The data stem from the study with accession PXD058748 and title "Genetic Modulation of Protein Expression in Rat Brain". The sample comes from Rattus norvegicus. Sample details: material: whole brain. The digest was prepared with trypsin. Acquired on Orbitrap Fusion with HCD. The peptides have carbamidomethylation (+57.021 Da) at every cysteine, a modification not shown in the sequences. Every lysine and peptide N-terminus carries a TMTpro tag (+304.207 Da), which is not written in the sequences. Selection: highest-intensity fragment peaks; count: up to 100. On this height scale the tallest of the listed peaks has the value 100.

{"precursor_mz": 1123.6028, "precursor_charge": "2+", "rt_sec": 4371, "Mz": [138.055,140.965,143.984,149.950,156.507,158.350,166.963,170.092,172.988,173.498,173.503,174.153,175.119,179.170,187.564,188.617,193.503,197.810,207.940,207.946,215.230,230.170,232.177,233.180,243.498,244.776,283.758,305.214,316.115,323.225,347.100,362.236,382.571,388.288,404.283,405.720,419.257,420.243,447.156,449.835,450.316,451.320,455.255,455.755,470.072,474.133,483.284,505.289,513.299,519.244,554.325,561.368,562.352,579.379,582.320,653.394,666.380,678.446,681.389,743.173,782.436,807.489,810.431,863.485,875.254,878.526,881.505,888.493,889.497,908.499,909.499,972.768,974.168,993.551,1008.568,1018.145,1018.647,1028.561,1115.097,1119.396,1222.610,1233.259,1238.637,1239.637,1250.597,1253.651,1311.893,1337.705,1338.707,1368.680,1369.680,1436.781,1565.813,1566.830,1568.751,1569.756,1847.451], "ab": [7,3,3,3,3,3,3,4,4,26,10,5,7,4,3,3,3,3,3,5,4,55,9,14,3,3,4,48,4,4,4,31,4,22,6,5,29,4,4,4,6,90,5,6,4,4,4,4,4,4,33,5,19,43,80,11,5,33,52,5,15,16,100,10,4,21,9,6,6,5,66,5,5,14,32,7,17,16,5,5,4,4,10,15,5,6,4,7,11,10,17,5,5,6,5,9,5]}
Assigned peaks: 451.320 (y1) | 579.379 (y2) | 678.446 (y3) | 807.489 (y4) | 878.526 (y5) | 993.551 (y6) | 1238.637 (y8) | 1337.705 (y9) | 1436.781 (y10) | 1565.813 (y11) | 362.236 (b1) | 419.257 (b2) | 582.320 (b3) | 681.389 (b4) | 810.431 (b5) | 909.499 (b6) | 1008.568 (b7) | 1253.651 (b9) | 1368.680 (b10) | 1568.751 (b12) | 561.368 (y2-H2O) | 562.352 (y2-NH3) | 554.325 (a3) | 653.394 (a4) | 782.436 (a5) | 881.505 (a6) | 1115.097 (precursor-NH3(2+)) | 316.115 (internal DAE) | 447.156 (internal MDAE) | 305.214 (cleaved tag) | 1239.637 (y8+i) | 1338.707 (y9+i) | 1569.756 (b12+i)
Best candidate: GGYVEVVNMDAEVQK
ID confidence: very strong, 99%
Modifications: only the fixed ones | Molecular formula: C86[13C]14H162N20[15N]4O31S | Mass error: +0.0 ppm | Share of listed intensity explained: 66% | Bonds covered: 13 of 14 | Protein's organism: Rattus norvegicus | Measured neutral mass: 2245.191 Da | Order not shown by the fragments: N8-M9